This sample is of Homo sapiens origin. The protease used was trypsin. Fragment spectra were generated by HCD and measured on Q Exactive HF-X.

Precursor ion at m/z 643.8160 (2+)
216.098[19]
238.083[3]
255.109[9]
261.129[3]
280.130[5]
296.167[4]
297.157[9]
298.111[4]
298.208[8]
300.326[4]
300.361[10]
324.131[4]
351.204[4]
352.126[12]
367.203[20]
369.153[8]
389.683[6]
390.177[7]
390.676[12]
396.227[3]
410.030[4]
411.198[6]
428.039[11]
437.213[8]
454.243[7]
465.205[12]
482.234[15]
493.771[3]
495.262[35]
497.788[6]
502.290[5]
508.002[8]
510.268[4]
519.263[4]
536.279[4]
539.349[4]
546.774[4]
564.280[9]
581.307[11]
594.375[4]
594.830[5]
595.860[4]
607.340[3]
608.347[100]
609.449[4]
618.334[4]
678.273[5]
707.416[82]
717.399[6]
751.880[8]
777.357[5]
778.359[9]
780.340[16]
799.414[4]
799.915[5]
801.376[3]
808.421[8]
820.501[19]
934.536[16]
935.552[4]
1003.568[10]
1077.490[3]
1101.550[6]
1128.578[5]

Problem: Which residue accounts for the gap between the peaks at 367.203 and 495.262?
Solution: The gap is 128.059, which matches glutamine (Q), residue mass 128.059.

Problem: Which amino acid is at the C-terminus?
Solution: R = arginine.

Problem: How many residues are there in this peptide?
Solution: A total of 11 residues.

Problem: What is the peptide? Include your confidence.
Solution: {"ANS(ph)NLVLQADR(+6)": 0.99}

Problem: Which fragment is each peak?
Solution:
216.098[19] none
238.083[3] none
255.109[9] b3-H3PO4
261.129[3] none
280.130[5] none
296.167[4] y2
297.157[9] none
298.111[4] none
298.208[8] none
300.326[4] none
300.361[10] none
324.131[4] none
351.204[4] none
352.126[12] none
367.203[20] y3
369.153[8] b4-H3PO4
389.683[6] none
390.177[7] none
390.676[12] none
396.227[3] none
410.030[4] none
411.198[6] none
428.039[11] none
437.213[8] none
454.243[7] none
465.205[12] none
482.234[15] b5-H3PO4
493.771[3] none
495.262[35] y4
497.788[6] none
502.290[5] y9-H3PO4^2+
508.002[8] none
510.268[4] none
519.263[4] none
536.279[4] none
539.349[4] none
546.774[4] none
564.280[9] none
581.307[11] b6-H3PO4
594.375[4] none
594.830[5] prec-H3PO4^2+
595.860[4] none
607.340[3] none
608.347[100] y5
609.449[4] none
618.334[4] none
678.273[5] none
707.416[82] y6
717.399[6] none
751.880[8] none
777.357[5] none
778.359[9] none
780.340[16] none
799.414[4] none
799.915[5] none
801.376[3] none
808.421[8] none
820.501[19] y7
934.536[16] y8
935.552[4] none
1003.568[10] y9-H3PO4
1077.490[3] none
1101.550[6] y9
1128.578[5] none

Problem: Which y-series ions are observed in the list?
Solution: y2, y3, y4, y5, y6, y7, y8 and y9.

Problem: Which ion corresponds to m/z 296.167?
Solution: The ion at m/z 296.167 is y2, corresponding to the last 2 residues (DR), charge 1+.